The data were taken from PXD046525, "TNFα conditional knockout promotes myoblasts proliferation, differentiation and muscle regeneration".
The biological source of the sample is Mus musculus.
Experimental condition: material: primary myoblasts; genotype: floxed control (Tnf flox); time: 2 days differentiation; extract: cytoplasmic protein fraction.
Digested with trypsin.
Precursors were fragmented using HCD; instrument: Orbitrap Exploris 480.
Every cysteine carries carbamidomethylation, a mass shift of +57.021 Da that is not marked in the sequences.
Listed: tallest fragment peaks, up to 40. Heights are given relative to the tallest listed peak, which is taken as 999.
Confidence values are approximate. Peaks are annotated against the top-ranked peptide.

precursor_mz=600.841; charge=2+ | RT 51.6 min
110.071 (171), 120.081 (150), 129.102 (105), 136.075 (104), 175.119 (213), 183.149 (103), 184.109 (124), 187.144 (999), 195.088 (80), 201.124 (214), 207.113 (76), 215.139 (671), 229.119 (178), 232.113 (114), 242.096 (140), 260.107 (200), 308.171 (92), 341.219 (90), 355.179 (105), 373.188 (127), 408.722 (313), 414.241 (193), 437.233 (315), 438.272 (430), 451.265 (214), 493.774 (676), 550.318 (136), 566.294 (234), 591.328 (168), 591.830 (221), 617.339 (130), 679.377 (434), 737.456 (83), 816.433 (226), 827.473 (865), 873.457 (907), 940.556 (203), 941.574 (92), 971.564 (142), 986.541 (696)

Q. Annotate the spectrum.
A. y1+ +R (175.119), y3+ +YI (451.265), y4+ +D (566.294), y5+ +L (679.377), y6+ +H (816.433), y6++ (408.722), y7+ +G (873.457), y7++ (437.233), y8+ +L (986.541), y8++ (493.774), y9++ +L (550.318), b2+ +TL (215.139), a2+ (187.144), prec-H2O++ (591.830), GH internal (195.088), LD-CO internal (201.124), LD internal (229.119), LGH internal (308.171), imm H (110.071), imm Y (136.075)

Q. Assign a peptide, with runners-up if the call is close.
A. TLLGHLDYIR (0.99)